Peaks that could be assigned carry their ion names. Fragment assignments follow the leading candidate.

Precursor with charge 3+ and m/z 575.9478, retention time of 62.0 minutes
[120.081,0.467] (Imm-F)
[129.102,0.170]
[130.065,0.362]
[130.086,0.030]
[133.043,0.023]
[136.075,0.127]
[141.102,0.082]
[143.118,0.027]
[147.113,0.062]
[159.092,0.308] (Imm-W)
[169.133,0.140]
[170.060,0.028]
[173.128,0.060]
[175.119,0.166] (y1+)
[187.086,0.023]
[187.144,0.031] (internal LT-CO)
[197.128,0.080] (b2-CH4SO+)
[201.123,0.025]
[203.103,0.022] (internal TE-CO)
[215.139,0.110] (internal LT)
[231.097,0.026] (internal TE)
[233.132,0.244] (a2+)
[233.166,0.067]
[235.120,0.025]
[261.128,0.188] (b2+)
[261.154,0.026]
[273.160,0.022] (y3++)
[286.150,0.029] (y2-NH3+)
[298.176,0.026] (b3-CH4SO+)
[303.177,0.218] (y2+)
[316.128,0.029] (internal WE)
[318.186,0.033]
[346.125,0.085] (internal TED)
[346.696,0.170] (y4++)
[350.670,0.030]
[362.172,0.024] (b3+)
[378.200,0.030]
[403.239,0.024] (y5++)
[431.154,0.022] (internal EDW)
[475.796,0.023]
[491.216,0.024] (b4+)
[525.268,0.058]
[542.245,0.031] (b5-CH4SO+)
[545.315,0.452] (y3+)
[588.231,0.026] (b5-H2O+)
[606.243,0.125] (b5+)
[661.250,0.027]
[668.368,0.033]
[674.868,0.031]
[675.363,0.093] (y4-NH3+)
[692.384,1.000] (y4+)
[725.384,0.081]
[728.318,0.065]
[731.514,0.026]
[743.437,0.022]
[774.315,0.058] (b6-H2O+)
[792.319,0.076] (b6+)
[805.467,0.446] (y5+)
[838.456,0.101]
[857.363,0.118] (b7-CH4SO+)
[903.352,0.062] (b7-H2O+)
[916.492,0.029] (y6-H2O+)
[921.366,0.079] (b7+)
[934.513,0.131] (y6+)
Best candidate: M[Oxidation]LTEDWEIFK[GG]QR, 0.99
PTMs: oxidation on M1 and a diglycine remnant of ubiquitin on K10
Protein match: Protein FAM193A (Fam193a, Q8CGI1)
Species: Mus musculus

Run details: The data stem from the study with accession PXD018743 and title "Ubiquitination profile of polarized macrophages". The analysed material came from Mus musculus. The enzyme used for digestion was trypsin. Data were collected with HCD fragmentation on Q Exactive.